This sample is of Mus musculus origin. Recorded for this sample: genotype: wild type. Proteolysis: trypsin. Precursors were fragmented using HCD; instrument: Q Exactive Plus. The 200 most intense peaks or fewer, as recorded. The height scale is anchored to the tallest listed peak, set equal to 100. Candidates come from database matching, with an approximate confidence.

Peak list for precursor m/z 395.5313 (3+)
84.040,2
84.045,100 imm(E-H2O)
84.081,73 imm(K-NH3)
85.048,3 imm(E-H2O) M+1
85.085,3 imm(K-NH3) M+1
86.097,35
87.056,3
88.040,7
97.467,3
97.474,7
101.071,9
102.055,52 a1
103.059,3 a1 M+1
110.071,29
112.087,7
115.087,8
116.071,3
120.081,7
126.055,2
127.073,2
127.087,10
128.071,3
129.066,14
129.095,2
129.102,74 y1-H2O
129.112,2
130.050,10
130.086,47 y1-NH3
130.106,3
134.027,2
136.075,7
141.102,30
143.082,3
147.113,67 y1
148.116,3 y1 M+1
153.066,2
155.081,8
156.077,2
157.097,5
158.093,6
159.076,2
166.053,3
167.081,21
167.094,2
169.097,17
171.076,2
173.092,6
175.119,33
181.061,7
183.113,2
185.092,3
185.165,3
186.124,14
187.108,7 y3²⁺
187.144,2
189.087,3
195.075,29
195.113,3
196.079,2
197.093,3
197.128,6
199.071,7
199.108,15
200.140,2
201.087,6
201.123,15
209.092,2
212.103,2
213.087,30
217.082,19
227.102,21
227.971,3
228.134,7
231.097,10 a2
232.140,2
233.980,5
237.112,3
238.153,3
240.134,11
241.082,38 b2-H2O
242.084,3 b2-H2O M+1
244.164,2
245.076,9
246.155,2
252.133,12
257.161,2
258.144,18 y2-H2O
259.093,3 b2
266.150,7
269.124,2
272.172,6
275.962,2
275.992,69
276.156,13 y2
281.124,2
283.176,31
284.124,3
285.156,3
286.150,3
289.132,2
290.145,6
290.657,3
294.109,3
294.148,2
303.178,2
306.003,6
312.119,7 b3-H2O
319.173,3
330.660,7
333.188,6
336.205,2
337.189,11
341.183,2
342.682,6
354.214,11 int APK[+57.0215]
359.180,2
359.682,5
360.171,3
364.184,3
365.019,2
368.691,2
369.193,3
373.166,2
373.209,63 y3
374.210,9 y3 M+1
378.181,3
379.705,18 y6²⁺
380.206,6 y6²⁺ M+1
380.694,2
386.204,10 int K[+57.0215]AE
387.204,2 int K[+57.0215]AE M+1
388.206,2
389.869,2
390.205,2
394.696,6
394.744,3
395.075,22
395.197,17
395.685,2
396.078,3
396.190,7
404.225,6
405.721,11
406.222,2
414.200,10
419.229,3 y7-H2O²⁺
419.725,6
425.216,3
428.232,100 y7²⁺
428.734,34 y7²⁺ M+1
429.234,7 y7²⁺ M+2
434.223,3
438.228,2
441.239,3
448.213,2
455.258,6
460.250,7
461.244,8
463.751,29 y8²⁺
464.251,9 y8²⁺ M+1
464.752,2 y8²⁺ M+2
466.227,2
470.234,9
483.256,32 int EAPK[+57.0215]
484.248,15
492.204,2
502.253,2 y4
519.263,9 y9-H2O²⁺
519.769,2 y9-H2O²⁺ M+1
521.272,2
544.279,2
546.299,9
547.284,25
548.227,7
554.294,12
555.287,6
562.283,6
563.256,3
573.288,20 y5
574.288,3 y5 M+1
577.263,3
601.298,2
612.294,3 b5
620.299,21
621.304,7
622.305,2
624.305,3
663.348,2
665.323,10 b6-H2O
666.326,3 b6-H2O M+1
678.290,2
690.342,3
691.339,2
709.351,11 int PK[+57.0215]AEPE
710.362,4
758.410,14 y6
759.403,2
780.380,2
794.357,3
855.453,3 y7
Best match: EEAPK[+57.0215]AEPEK
Reliability: 75%